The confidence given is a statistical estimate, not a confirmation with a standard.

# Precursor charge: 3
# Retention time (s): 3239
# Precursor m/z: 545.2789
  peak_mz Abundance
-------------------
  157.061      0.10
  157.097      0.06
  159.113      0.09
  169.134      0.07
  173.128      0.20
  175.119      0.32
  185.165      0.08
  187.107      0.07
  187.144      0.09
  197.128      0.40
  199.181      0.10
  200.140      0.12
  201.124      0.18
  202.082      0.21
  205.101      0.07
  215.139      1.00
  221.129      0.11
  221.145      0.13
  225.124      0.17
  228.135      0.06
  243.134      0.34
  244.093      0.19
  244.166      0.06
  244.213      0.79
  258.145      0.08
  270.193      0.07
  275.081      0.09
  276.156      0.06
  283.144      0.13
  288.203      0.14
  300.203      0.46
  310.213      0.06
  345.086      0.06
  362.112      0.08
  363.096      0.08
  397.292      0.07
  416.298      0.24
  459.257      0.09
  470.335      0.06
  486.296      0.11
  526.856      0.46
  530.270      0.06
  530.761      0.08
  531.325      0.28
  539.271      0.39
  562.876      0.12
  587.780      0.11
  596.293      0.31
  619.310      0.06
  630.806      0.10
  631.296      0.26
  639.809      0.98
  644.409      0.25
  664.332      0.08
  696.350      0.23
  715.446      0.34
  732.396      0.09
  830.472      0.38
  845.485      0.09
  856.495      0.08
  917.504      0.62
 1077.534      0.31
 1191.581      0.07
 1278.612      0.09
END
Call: ELISNC(+57.02)SDALDKIR
Confidence: very strong, 99%
Modified residues: carbamidomethylation on C6
Calculated mass: 1632.8141 Da
Matched intensity: 65%
Precursor neutral mass: 1632.815 Da
Order not shown by the fragments: E1-L2
Matched peaks: 173.128 is internal-IS-CO, 175.119 is y1, 200.140 is y3-NH3++, 201.124 is internal-IS, 202.082 is internal-SN, 215.139 is a2, 225.124 is b2-H2O, 243.134 is b2, 270.193 is y2-H2O, 275.081 is internal-NC(+57.02), 288.203 is y2, 345.086 is internal-C(+57.02)SD-H2O, 362.112 is internal-SNC(+57.02), 363.096 is internal-C(+57.02)SD, 416.298 is y3, 459.257 is y8++, 530.270 is y9-H2O++, 530.761 is y9-NH3++, 531.325 is y4, 539.271 is y9++, 587.780 is y10-NH3++, 596.293 is y10++, 630.806 is y11-H2O++, 631.296 is y11-NH3++, 639.809 is y11++, 644.409 is y5, 696.350 is y12++, 715.446 is y6, 830.472 is y7, 917.504 is y8, 1077.534 is y9, 1191.581 is y10, 1278.612 is y11

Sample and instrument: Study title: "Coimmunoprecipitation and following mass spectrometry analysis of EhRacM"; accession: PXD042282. Species sampled: Entamoeba histolytica HM-1:IMSS. The protein sample was treated with trypsin for digestion. Instrument = Orbitrap Fusion Lumos.